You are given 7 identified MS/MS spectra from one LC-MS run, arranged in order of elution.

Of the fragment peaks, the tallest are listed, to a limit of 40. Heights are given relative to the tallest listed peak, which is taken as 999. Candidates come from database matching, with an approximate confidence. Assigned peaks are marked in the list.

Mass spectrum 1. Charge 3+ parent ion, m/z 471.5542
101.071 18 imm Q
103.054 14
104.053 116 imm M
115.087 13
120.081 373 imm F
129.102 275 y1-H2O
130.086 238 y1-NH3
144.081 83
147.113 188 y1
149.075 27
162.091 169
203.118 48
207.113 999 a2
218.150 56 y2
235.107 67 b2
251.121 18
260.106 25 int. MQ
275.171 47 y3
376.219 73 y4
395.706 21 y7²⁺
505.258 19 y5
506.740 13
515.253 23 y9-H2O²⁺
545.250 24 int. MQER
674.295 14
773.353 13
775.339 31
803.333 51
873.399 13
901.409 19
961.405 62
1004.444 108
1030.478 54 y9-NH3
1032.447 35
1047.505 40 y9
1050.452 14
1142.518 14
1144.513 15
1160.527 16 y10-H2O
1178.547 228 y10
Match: SFMQEREETGAK, probability 0.99

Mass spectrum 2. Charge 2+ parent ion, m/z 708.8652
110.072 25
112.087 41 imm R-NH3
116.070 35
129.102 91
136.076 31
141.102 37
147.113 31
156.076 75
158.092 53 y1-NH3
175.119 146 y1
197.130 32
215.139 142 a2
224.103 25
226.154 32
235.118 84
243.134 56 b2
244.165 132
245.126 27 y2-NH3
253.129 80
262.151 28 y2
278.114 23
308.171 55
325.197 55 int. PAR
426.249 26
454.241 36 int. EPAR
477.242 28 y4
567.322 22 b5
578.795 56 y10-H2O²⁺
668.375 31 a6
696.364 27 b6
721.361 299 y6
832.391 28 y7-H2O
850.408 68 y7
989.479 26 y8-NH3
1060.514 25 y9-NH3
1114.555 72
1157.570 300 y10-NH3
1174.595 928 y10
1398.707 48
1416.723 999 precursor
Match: IEPAREPFNTSR, probability 0.99

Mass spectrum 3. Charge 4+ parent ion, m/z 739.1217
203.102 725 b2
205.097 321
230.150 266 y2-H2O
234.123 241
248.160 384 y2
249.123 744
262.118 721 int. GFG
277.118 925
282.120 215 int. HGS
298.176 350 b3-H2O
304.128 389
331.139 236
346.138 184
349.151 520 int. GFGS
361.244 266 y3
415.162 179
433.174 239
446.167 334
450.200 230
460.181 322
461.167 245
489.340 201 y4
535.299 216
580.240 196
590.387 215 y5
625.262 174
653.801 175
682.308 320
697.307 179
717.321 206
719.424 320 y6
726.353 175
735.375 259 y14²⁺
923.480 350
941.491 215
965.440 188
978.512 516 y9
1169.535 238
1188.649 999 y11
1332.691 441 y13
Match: TTIGFGSPNHAGTSGVHGSPLGSDETKLTK, probability 0.90

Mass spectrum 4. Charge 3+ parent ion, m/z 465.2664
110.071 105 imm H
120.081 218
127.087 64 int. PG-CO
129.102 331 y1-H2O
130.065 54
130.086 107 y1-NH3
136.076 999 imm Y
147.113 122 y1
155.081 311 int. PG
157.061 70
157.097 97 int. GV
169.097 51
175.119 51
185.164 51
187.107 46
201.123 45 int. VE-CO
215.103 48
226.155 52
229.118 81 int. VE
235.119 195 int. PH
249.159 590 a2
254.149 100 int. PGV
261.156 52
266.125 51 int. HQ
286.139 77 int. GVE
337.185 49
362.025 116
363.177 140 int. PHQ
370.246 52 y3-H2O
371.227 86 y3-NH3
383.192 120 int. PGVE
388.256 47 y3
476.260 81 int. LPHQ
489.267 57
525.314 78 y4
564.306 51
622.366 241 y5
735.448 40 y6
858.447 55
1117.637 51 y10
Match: YLPGVELPHQIK, probability 0.99

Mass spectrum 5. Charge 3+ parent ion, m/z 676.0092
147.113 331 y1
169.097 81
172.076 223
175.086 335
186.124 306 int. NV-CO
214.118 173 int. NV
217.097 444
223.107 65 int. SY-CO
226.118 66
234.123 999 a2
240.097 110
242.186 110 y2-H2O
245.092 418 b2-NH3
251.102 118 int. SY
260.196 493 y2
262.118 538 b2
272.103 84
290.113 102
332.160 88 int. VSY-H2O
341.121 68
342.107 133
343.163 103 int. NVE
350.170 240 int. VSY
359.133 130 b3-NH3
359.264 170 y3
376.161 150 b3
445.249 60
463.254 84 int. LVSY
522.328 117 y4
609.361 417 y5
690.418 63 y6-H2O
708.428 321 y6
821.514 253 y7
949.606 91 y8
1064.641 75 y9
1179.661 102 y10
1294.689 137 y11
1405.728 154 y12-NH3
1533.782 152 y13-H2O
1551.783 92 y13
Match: NFNVEQDDDKLVSYVLK, probability 0.99

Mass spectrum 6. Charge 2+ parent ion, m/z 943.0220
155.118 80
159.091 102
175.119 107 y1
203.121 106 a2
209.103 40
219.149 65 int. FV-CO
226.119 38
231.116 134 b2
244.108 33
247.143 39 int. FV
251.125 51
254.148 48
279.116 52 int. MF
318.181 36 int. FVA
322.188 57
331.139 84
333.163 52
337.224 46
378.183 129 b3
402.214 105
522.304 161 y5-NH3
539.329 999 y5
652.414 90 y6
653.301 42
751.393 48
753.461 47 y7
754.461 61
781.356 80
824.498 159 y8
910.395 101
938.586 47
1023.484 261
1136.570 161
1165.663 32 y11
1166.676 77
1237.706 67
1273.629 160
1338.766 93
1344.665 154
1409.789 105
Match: VMFVATANNLATIPGPLR, probability 0.90

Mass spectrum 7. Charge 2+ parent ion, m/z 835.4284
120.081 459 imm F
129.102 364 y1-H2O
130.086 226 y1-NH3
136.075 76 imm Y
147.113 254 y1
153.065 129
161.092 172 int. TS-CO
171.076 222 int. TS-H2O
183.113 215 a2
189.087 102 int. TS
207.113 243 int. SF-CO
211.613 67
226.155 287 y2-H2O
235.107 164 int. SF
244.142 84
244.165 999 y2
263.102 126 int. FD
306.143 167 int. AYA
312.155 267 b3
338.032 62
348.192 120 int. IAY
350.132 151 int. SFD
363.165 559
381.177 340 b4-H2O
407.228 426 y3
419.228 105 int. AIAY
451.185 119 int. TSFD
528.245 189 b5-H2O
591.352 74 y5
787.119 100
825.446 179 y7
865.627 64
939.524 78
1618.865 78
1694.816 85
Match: [Gln->pyro-Glu]-QVTSFDAIAYALYPK, probability 0.90

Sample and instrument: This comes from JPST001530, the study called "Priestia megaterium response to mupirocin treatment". Sampled organism(s): Priestia megaterium NBRC 15308 = ATCC 14581. Digestion enzyme: trypsin. Instrument of acquisition: Q Exactive.